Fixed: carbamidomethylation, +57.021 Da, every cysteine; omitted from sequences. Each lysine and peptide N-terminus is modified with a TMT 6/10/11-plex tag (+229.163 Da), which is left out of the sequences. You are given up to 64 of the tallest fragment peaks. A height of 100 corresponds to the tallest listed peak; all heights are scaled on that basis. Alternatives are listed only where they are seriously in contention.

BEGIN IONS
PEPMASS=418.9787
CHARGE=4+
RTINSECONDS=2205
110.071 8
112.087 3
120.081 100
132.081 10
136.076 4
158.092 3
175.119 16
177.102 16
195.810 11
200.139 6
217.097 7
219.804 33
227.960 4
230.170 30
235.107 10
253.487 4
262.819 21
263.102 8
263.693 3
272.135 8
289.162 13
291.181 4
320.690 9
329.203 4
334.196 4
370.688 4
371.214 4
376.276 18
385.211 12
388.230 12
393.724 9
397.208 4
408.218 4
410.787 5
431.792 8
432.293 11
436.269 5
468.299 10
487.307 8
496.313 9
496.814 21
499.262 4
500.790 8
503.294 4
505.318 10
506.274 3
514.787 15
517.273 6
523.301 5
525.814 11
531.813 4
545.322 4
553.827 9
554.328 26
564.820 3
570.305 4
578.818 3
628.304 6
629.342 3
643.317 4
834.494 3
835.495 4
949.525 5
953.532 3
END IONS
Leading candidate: RRDEIEQEVNR (near certain, 99%)
Mods: only the fixed ones
Formula: C65[13C]4H118N23[15N]O24
Cleavages seen: 7 of 10
Assignments: 175.119 = y1 | 289.162 = y2 | 388.230 = y3 | 517.273 = y4 | 329.203 = b3(2+) | 219.804 = b3(3+) | 393.724 = b4(2+) | 262.819 = b4(3+) | 514.787 = b6(2+) | 578.818 = b7(2+) | 158.092 = y1-NH3 | 272.135 = y2-NH3 | 499.262 = y4-H2O | 628.304 = y5-NH3 | 320.690 = b3-NH3(2+) | 385.211 = b4-NH3(2+) | 506.274 = b6-NH3(2+) | 570.305 = b7-NH3(2+) | 112.087 = Imm-R-NH3 | 230.170 = cleaved tag

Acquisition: Source organism: Drosophila melanogaster. Conditions of this sample: material: embryos; time: 18-24 h after egg laying; extract: anti-HA immunoprecipitation; mixed conditions: BRWD3-HA IP and Oregon-R control IP, 3 replicates each. Digestion of the proteins employed trypsin. The mass spectrometer used was Orbitrap Fusion, with HCD as the fragmentation method.